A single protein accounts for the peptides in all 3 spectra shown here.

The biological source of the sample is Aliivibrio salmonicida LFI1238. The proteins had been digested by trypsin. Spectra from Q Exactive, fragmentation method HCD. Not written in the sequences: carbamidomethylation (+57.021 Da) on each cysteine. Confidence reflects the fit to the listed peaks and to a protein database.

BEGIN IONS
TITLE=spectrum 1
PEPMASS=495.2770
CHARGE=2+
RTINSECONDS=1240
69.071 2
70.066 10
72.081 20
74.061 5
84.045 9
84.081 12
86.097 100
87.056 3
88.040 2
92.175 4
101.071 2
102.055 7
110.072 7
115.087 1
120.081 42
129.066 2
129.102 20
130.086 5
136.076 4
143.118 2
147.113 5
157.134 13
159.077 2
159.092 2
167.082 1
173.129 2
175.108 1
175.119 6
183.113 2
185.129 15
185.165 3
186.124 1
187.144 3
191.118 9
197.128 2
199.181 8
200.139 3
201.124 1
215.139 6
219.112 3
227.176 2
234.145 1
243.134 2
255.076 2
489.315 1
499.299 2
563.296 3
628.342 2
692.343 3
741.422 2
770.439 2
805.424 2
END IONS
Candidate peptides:
* IALEAM[Oxidation]VAR, 99%
Fragment matches:
m/z 86.10: immonium L/I
m/z 72.08: immonium V
m/z 185.13: b2
m/z 157.13: a2
m/z 84.05: immonium E-H2O
m/z 102.06: immonium E
m/z 215.14: internal LE-CO
m/z 175.12: y1
m/z 563.30: y5
m/z 692.34: y6
m/z 243.13: internal LE
m/z 805.42: y7
m/z 499.30: y5-CH4SO
m/z 741.42: y7-CH4SO
m/z 628.34: y6-CH4SO

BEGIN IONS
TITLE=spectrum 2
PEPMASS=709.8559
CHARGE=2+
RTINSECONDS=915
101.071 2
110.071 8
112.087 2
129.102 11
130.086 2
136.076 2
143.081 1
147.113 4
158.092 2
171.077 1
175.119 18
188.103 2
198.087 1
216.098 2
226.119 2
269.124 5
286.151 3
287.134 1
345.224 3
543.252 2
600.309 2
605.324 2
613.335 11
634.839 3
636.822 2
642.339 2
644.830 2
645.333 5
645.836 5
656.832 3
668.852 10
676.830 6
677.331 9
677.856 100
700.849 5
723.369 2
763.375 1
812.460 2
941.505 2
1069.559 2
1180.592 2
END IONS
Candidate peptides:
* ERQELVNM[Oxidation]VER, 99%
Fragment matches:
m/z 677.86: p-CH4SO^2
m/z 175.12: y1
m/z 613.34: y10-CH4SO^2
m/z 269.12: b2-NH3
m/z 700.85: p-H2O^2
m/z 645.84: y10^2 iso1
m/z 645.33: y10^2
m/z 286.15: b2
m/z 1069.56: y9-CH4SO
m/z 1180.59: b10-CH4SO
m/z 158.09: y1-NH3
m/z 112.09: immonium R-NH3
m/z 543.25: b4
m/z 812.46: y7-CH4SO
m/z 600.31: y5-CH4SO
m/z 636.82: y10-NH3^2
m/z 101.07: immonium Q
m/z 941.51: y8-CH4SO
m/z 763.38: y6
m/z 287.13: y2-NH3

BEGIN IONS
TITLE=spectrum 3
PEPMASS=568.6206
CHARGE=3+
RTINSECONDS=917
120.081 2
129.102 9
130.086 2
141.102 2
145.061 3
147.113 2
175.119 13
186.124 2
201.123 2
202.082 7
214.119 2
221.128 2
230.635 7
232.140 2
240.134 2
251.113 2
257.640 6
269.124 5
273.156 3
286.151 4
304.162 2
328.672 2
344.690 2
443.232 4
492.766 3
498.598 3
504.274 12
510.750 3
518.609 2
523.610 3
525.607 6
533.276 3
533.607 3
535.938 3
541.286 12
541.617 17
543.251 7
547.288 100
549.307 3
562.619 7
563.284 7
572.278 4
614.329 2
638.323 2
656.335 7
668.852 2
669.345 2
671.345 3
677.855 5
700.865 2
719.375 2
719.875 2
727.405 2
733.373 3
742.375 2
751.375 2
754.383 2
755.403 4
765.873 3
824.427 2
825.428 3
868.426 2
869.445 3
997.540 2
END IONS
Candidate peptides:
* ERQELVNM[Oxidation]VERER, 99%
Fragment matches:
m/z 547.29: p-CH4SO^3
m/z 175.12: y1
m/z 543.25: b4
m/z 230.64: y3^2
m/z 656.34: b5
m/z 562.62: p-H2O^3
m/z 525.61: y12^3
m/z 269.12: b2-NH3
m/z 755.40: b6
m/z 286.15: b2
m/z 572.28: y4-NH3
m/z 443.23: y3-NH3
m/z 671.35: y5-NH3
m/z 869.45: b7
m/z 328.67: b5^2
m/z 304.16: y2
m/z 638.32: b5-H2O
m/z 344.69: y5^2
m/z 727.41: a6

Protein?
Exported protein (VSAL_I1060, B6EIV1).

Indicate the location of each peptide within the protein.
IALEAMVAR (302-310), ERQELVNMVER (311-321), ERQELVNMVERER (311-323).

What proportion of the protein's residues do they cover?
6% of the protein: 22 of 396 residues.